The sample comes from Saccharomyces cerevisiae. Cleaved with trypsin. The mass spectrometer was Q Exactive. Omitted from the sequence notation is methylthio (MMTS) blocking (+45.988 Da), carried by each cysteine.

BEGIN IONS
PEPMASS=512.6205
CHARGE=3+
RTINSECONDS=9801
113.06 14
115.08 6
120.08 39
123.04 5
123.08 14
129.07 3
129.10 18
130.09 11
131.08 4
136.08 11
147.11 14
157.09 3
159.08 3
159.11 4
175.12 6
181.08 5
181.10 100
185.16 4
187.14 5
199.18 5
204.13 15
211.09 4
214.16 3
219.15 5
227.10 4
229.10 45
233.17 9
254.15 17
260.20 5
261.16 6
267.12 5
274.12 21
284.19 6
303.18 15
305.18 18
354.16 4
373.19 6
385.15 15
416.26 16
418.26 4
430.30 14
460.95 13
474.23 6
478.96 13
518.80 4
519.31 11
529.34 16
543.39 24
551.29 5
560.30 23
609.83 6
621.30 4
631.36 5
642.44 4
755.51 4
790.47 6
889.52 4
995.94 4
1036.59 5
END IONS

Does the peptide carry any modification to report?
No modification to report.

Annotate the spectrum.
147.11 y1, 260.20 y2, 187.14 y3^2, 430.30 y4, 543.39 y5, 474.23 b4, 621.30 b5, 129.10 y1-18, 130.09 y1-17, 181.10 b2-18, 284.19 int IGL, 373.19 int PFQ, 120.08 imm. F

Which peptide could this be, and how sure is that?
TPFQFADSVIGLIK
Confidence in the match: 99%

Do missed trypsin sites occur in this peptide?
The peptide contains none.

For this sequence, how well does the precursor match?
The deviation from the calculated m/z of 512.6205 is +0.1 ppm.

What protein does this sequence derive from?
Triacylglycerol lipase 4 (TGL4, P36165), residues 641 to 654.

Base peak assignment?
The ion at m/z 181.10 is b2-18, corresponding to the first 2 residues (TP), charge 1+ after loss of water.